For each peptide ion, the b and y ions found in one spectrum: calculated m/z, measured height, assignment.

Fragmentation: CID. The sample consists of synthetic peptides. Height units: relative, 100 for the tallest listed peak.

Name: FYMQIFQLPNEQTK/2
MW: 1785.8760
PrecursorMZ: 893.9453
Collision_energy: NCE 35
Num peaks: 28
311.139 3 b2
376.219 3 y3
442.180 4 b3
505.262 3 y4
552.788 3 y9 2+
570.238 8 b4
609.330 3 y10 2+
619.305 4 y5
673.359 3 y11 2+
683.322 16 b5
716.357 100 y6
738.879 8 y12 2+
820.411 5 y13 2+
829.441 65 y7
830.391 41 b6
957.500 21 y8
958.449 33 b7
1071.533 56 b8
1104.568 53 y9
1168.586 2 b9
1217.652 18 y10
1282.629 3 b10
1345.711 6 y11
1411.672 3 b11
1476.752 2 y12
1539.730 4 b12
1639.815 1 y13
1640.778 4 b13

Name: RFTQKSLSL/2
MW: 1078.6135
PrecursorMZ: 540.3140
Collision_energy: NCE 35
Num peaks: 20
219.134 42 y2
267.145 3 b4 2+
304.177 14 b2
331.193 8 b5 2+
332.218 5 y3
374.709 24 b6 2+
388.729 4 y7 2+
405.224 21 b3
419.250 7 y4
431.251 86 b7 2+
474.767 61 b8 2+
533.283 70 b4
547.345 7 y5
661.378 100 b5
675.404 3 y6
748.410 39 b6
776.451 3 y7
861.494 45 b7
923.520 4 y8
948.526 3 b8

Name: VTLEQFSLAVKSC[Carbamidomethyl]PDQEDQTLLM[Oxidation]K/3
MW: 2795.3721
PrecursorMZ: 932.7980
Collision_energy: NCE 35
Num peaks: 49
294.148 3 y2
375.215 1 y6 2+
407.232 4 y3
443.250 6 b4
497.250 2 y8 2+
520.316 3 y4
561.279 3 y9 2+
571.309 9 b5
608.850 3 b11 2+
618.792 3 y10 2+
621.364 6 y5
652.366 2 b12 2+
667.319 38 y11 2+
718.377 10 b6
732.382 9 b13 2+
747.334 16 y12 2+
749.423 13 y6
790.850 6 y13 2+
805.409 18 b7
838.422 8 b15 2+
854.898 100 y14 2+
864.450 15 y7
902.451 19 b16 2+
904.432 66 y15 2+
918.493 17 b8
939.950 2 y16 2+
966.972 7 b17 2+
989.530 13 b9
993.492 9 y8
996.492 25 y17 2+
1024.486 4 b18 2+
1040.008 74 y18 2+
1088.599 17 b10
1113.543 52 y19 2+
1121.551 7 y9
1177.572 44 y20 2+
1195.581 4 b21 2+
1216.694 6 b11
1236.578 6 y10
1242.093 12 y21 2+
1252.123 2 b22 2+
1298.635 39 y22 2+
1303.726 6 b12
1325.641 7 b23 2+
1333.630 21 y11
1463.756 8 b13
1493.661 1 y12
1580.693 2 y13
1708.788 1 y14

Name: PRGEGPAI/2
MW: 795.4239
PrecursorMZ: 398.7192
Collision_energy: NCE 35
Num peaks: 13
132.102 12 y1
203.139 1 y2
254.161 3 b2
297.653 18 b6 2+
300.192 5 y3
311.183 2 b3
333.172 100 b7 2+
357.213 5 y4
440.225 9 b4
497.247 11 b5
543.277 2 y6
594.299 2 b6
665.337 63 b7

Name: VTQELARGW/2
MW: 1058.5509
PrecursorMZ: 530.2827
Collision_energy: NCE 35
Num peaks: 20
201.123 12 b2
205.097 37 y1
262.119 49 y2
301.674 10 y5 2+
329.182 5 b3
399.727 17 b7 2+
418.220 54 y3
428.238 100 b8 2+
430.225 90 y7 2+
458.225 41 b4
480.749 34 y8 2+
489.257 76 y4
571.309 41 b5
602.341 49 y5
642.346 29 b6
731.383 61 y6
798.447 83 b7
855.468 32 b8
859.442 41 y7
960.490 7 y8

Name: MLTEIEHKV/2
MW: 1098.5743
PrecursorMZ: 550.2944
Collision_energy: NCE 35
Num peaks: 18
245.132 14 b2
246.181 8 y2
313.187 3 y5 2+
346.180 8 b3
383.240 12 y3
427.707 20 b7 2+
475.222 8 b4
484.774 15 y8 2+
491.755 100 b8 2+
512.283 10 y4
588.306 3 b5
625.367 7 y5
717.349 3 b6
754.409 14 y6
854.408 7 b7
855.457 39 y7
968.541 5 y8
982.503 7 b8

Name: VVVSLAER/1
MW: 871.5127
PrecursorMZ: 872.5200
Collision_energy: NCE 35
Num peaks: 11
298.213 18 b3
304.162 25 y2
375.199 41 y3
385.245 79 b4
488.283 100 y4
498.329 89 b5
569.366 88 b6
575.315 77 y5
674.383 64 y6
698.408 45 b7
773.452 21 y7

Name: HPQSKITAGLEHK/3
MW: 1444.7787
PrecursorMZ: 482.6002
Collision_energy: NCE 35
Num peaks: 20
147.113 6 y1
235.119 28 b2
284.172 22 y2
346.198 17 b6 2+
378.206 22 y7 2+
396.722 11 b7 2+
432.240 22 b8 2+
434.748 22 y8 2+
450.210 61 b4
460.751 22 b9 2+
517.293 6 b10 2+
526.298 6 y4
542.311 6 y10 2+
578.305 17 b5
581.814 50 b11 2+
583.320 44 y5
606.341 17 y11 2+
650.344 67 b12 2+
654.357 100 y6
755.405 28 y7

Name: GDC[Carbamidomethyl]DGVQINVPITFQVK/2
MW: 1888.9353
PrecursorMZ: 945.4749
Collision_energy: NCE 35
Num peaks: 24
333.086 1 b3
374.240 2 y3
448.113 2 b4
521.308 4 y4
604.203 10 b6
622.356 12 y5
732.262 8 b7
832.493 100 y7
845.346 19 b8
859.451 3 y15 2+
916.964 1 y16 2+
931.561 14 y8
959.389 2 b9
1045.604 42 y9
1058.457 39 b10
1158.688 22 y10
1268.594 7 b12
1286.747 28 y11
1369.642 2 b13
1385.815 1 y12
1442.837 4 y13
1516.710 4 b14
1644.769 1 b15
1743.837 2 b16

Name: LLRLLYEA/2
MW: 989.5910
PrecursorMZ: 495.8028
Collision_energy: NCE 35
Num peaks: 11
219.098 6 y2
227.175 5 b2
382.161 26 y3
383.277 13 b3
386.758 5 b6 2+
451.279 100 b7 2+
608.329 4 y5
609.445 45 b5
764.430 8 y6
772.508 33 b6
901.551 8 b7